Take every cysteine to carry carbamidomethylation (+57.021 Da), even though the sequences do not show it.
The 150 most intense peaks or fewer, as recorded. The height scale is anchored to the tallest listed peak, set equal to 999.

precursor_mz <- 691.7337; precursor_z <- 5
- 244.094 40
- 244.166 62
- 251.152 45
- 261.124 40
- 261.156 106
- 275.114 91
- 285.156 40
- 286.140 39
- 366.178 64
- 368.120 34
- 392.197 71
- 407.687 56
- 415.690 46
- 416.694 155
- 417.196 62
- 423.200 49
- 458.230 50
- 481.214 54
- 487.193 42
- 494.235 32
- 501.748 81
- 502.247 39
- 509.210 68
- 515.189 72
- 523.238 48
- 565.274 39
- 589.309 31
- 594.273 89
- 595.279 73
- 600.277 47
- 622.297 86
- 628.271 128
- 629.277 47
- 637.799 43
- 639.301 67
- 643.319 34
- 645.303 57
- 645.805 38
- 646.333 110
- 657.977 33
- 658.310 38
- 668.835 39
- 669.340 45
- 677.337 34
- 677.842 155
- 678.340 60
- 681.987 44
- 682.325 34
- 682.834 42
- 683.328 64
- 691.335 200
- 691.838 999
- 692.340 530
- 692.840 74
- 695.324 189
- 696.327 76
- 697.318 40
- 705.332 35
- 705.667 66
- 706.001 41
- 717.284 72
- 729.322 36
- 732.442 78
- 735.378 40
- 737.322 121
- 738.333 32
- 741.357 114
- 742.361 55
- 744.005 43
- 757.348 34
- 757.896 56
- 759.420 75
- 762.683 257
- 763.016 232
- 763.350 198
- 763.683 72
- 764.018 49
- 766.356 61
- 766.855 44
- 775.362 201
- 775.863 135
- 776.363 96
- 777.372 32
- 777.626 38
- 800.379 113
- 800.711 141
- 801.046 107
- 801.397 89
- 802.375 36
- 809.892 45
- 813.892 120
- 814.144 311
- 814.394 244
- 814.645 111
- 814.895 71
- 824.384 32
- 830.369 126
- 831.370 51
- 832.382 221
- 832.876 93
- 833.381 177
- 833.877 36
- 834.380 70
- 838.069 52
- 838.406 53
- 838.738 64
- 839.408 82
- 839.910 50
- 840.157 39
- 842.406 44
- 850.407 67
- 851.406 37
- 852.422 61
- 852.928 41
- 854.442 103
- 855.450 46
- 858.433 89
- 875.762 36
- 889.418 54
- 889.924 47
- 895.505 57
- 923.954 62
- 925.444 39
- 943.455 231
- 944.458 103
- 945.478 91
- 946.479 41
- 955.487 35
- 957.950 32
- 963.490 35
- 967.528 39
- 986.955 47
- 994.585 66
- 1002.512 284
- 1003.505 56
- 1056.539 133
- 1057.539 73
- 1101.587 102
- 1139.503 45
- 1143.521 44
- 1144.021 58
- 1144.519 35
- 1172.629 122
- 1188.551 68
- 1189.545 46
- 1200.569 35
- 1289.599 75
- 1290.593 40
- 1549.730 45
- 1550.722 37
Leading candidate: TTFDDHLLIIGDAAGHIDPYTGEGIHTAMMGGK
Confidence: firm
Theoretical neutral mass: 3453.6333 Da
Error: -0.3 ppm
Protein: FAD-binding domain-containing protein (CHLRE_16g690431v5, A8JAG1)
Position in protein: 342-374
Protein's organism: Chlamydomonas reinhardtii
Precursor neutral mass: 3453.632 Da
Labelled peaks: 762.68 -> y23+++; 763.02 -> y23+++ isotope; 943.46 -> b8+; 832.38 -> y8+; 775.36 -> y15++; 763.35 -> y23+++ 2nd isotope; 695.32 -> y7+; 833.38 -> y8+ isotope; 416.69 -> y8++; 800.71 -> y24+++ isotope; 775.86 -> y15++ isotope; 1056.54 -> b9+; 830.37 -> b7+; 800.38 -> y24+++; 801.05 -> y24+++ 2nd isotope; 261.16 -> y3+; 944.46 -> b8+ isotope; 776.36 -> y15++ 2nd isotope; 594.27 -> y6+; 839.41 -> b16++; 501.75 -> y10++; 696.33 -> y7+ isotope; 1289.60 -> y13+; 1057.54 -> b9+ isotope; 717.28 -> b6+; 763.68 -> y23+++ 3rd isotope; 515.19 -> int(FDDH); 392.20 -> y4+; 834.38 -> y8+ 2nd isotope; 1188.55 -> y12+; 705.67 -> y21+++ isotope; 838.74 -> y25+++ 2nd isotope; 366.18 -> int(DHL); 417.20 -> y8++ isotope; 766.36 -> y15-H2O++; 1144.02 -> y23++ isotope; 645.30 -> y13++; 407.69 -> y8-H2O++; 889.42 -> y17++; 838.41 -> y25+++ isotope; 838.07 -> y25+++; 831.37 -> b7+ isotope; 839.91 -> b16++ isotope; 423.20 -> int(GHID); 523.24 -> y5+; 889.92 -> y17++ isotope; 1189.55 -> y12+ isotope; 415.69 -> b7++; 1549.73 -> y15+; 766.86 -> y15-H2O++ isotope; 1143.52 -> y23++; 706.00 -> y21+++ 2nd isotope; 1290.59 -> y13+ isotope; 244.09 -> int(GDA); 502.25 -> y10++ isotope; 286.14 -> int(IGD); 925.44 -> b8-H2O+; 645.81 -> y13++ isotope; 658.31 -> y19+++ isotope; 1550.72 -> y15+ isotope; 802.38 -> a7+; 875.76 -> y26+++; 1144.52 -> y23++ 2nd isotope; 705.33 -> y21+++; 368.12 -> int(DDH); 657.98 -> y19+++; 957.95 -> y18++
Probable second peptide in the scan: TGAMNSGDGIAVGWLGHASFK [z=3] - 589.31 -> y5+; 646.33 -> y6+; 759.42 -> y7+; 1002.51 -> y9+; 1101.59 -> y10+; 1172.63 -> y11+

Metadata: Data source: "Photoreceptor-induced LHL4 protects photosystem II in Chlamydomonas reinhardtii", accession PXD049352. The origin of the sample is Chlamydomonas reinhardtii. Enzyme: trypsin. Instrument: Orbitrap Exploris 480.